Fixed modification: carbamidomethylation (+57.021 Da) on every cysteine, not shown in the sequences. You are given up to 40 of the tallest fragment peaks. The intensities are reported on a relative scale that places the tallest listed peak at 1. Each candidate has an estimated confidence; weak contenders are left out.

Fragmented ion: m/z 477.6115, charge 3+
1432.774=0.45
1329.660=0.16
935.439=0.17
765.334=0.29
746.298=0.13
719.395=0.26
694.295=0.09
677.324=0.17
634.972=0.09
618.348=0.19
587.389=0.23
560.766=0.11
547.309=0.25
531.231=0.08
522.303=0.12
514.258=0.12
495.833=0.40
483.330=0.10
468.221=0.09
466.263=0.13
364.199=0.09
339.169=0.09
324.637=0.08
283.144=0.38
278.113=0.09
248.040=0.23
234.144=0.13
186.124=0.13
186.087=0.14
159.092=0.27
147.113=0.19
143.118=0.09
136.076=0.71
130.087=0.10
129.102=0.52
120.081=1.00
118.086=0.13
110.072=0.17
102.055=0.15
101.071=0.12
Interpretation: GKLLATQTAAELSK
Confidence: 99%
Elemental formula: C62H111N17O21; Calculated monoisotopic mass: 1429.8140 Da; Precursor mass error: -1.0 ppm; Backbone bonds with an ion: 7 of 13; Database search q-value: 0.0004; Source protein: Isoform 2 of NADH dehydrogenase [ubiquinone] flavoprotein 3, mitochondrial (NDUFV3, P56181-2); Residues: 65-78; Measured neutral mass: 1429.813 Da
Fragment ions:
129.102: y1-H2O
719.395: y7
547.309: y5
147.113: y1
618.348: y6
102.055: E immonium
234.144: y2
186.124: b2
101.071: Q immonium
130.087: y1-NH3
483.330: b5

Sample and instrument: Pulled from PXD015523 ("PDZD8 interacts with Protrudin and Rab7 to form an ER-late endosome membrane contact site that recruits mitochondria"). The material is from Homo sapiens. Conditions of this sample: strain: HCT116; material: cells; treatment: DSP crosslinking; extract: immunoprecipitation, on-bead tryptic digest. Digestion: trypsin. Spectra from Q Exactive Plus. The software merged each recognised isotope cluster into one peak at charge 1.